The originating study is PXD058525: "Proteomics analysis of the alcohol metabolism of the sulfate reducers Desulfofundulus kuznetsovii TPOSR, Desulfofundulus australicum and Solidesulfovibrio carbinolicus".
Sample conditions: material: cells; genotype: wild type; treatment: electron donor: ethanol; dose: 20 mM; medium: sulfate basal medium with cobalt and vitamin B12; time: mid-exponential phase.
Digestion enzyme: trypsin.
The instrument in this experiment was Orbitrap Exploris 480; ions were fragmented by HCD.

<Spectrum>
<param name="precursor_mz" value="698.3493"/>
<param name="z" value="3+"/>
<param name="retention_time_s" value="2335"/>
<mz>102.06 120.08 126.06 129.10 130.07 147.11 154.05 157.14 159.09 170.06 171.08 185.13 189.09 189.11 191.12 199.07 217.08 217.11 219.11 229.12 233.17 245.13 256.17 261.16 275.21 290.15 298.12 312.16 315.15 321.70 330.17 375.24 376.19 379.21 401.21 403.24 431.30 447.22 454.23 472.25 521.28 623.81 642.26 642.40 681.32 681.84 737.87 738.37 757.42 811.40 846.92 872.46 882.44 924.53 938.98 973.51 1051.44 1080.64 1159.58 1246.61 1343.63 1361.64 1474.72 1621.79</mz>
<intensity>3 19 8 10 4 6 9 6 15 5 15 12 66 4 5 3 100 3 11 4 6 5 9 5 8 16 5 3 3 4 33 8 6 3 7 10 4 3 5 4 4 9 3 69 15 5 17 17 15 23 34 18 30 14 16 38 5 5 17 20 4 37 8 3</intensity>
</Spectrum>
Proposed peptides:
- SELAAFIDSWTDDPNGVKK [99%]
PTMs: none
Elemental formula: C93H141N23O32
Mass error: +7.1 ppm
Matched intensity: 88%
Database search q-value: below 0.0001
Protein match: Uncharacterized protein (C3Y92_04685, A0A4P6HJ28)
Residues the ladder does not order: S1-E2, P14-N15, G16-V17
Fragment ions:
102.06 → imm E
120.08 → imm F
129.10 → y1-H2O
147.11 → y1
157.14 → int LA-CO
159.09 → imm W
185.13 → int LA
189.09 → a2
191.12 → int AF-CO
199.07 → b2-H2O
217.08 → b2
219.11 → int AF
229.12 → int ID
233.17 → int FI-CO
256.17 → int LAA
261.16 → int FI
275.21 → y2
290.15 → int AAF
312.16 → b3-H2O
321.70 → y6(2+)
330.17 → b3
376.19 → int FID
379.21 → y7(2+)
401.21 → b4
403.24 → int LAAF
431.30 → y4
447.22 → int AFID
454.23 → b5-H2O
472.25 → b5
623.81 → y11(2+)
642.40 → y6
681.32 → y12(2+)
737.87 → y13(2+)
738.37 → y13(2+) iso1
757.42 → y7
811.40 → y14(2+)
846.92 → y15(2+)
872.46 → y8
882.44 → y16(2+)
938.98 → y17(2+)
973.51 → y9
1159.58 → y10
1246.61 → y11
1343.63 → y12-H2O
1361.64 → y12
1474.72 → y13
1621.79 → y14